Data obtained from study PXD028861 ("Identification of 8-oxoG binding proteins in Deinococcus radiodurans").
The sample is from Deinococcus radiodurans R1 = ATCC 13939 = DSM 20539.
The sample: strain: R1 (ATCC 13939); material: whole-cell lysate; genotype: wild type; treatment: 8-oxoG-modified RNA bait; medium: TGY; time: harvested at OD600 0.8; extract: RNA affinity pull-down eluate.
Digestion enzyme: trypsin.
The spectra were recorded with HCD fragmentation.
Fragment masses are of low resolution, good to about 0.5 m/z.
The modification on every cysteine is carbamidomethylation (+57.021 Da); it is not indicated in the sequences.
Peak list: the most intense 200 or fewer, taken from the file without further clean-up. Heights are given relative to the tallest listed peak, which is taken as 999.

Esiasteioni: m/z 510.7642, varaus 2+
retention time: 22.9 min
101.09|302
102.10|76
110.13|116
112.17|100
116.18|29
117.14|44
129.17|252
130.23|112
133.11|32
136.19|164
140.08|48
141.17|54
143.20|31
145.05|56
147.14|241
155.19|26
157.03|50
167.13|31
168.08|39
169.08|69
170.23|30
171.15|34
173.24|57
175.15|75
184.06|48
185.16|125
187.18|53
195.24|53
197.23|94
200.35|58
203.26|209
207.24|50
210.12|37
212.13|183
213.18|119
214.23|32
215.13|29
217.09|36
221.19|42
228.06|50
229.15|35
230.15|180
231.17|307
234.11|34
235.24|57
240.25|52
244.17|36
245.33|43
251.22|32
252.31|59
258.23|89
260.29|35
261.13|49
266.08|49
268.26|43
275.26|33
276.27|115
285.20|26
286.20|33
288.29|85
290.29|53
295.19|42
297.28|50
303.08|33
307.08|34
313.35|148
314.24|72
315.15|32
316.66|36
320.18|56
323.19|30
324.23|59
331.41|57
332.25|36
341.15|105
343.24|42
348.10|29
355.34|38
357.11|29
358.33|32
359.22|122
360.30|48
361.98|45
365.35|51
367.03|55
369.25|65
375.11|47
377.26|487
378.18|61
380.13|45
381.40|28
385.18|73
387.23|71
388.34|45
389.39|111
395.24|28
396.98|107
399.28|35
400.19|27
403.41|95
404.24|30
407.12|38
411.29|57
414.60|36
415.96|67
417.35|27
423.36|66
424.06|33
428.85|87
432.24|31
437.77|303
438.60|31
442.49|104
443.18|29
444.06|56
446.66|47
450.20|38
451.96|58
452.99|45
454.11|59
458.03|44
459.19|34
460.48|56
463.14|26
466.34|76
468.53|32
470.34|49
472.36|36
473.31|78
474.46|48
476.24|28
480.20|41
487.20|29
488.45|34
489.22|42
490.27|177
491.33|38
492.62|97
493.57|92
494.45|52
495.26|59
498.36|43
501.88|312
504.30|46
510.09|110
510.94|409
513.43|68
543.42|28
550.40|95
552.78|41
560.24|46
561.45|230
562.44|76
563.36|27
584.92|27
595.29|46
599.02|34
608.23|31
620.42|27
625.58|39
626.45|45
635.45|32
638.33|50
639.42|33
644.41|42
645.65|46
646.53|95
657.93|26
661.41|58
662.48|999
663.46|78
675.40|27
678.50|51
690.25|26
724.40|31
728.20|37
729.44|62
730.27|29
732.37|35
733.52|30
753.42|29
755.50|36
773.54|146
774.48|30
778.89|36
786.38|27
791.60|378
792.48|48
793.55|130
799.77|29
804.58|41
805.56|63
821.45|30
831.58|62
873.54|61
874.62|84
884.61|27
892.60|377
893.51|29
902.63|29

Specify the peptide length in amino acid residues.
Residue count: 10.

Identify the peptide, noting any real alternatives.
GATETAITEK
Confidence in the match: 0.99

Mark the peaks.
| m/z | ion |
|---|---|
| 101.09 | a2 |
| 129.17 | b2 |
| 147.14 | y1 |
| 212.13 | b3-18 |
| 230.15 | b3 |
| 258.23 | y2-18 |
| 276.27 | y2 |
| 341.15 | b4-18 |
| 359.22 | b4 |
| 377.26 | y3 |
| 378.18 | y3 13C |
| 490.27 | y4 |
| 491.33 | y4 13C |
| 501.88 | prec-18(2+) |
| 561.45 | y5 |
| 562.44 | y5 13C |
| 626.45 | b7-18 |
| 662.48 | y6 |
| 663.46 | y6 13C |
| 773.54 | y7-18 |
| 791.60 | y7 |
| 792.48 | y7 13C |
| 874.62 | b9 or y8-18 |
| 892.60 | y8 |
| 893.51 | y8 13C |

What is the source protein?
Hexagonally packed intermediate-layer surface protein (hpi, P56867), residues 821 to 830.

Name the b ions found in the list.
b2, b3 and b4.

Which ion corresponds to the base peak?
The peak at m/z 662.48 is the ion y6, which here means the last 6 residues (TAITEK), charge 1+.

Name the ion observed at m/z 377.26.
m/z 377.26, ion y3, the last 3 residues (TEK), charge 1+.